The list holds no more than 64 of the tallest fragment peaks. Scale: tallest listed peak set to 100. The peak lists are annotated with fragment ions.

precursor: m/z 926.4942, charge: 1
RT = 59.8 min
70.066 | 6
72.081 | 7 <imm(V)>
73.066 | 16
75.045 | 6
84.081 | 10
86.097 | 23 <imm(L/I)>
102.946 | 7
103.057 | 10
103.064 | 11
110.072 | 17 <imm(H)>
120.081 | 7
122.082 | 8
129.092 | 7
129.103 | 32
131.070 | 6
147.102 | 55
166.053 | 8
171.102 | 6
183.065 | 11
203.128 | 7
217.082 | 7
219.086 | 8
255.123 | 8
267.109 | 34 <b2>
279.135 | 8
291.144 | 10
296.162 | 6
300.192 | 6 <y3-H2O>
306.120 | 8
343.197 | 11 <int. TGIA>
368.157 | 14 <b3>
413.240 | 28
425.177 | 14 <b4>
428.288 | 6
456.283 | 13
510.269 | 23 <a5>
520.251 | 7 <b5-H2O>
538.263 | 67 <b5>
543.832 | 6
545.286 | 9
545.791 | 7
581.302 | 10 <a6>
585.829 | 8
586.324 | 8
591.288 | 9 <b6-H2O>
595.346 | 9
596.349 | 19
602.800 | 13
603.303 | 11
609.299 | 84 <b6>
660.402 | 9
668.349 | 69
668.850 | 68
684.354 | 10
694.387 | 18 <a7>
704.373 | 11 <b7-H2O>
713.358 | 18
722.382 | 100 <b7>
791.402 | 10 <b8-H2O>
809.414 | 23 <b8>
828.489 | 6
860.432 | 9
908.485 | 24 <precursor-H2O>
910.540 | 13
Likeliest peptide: HETGIAISV - 0.99
Modified residues: none
Monoisotopic mass: 925.4869 Da
Precursor mass error: +0.0 ppm
Species: Homo sapiens
Measured neutral mass: 925.487 Da
Residues whose order the peaks leave open: H1-E2

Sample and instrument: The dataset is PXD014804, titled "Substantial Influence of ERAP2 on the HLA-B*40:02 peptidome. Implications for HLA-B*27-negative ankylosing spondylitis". This one is from Homo sapiens. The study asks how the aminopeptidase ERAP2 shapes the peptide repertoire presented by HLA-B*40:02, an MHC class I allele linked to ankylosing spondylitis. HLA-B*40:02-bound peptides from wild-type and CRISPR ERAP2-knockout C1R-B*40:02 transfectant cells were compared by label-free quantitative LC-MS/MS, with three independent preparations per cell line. Sample details: strain: HMy2.C1R transfected with HLA-B*40:02; material: B lymphoblastoid cells; extract: HLA class I-bound peptides (W6/32 immunoaffinity, acid elution). The peptides under study were measured in the absence of a protease digestion step. Measured on Q Exactive (HCD).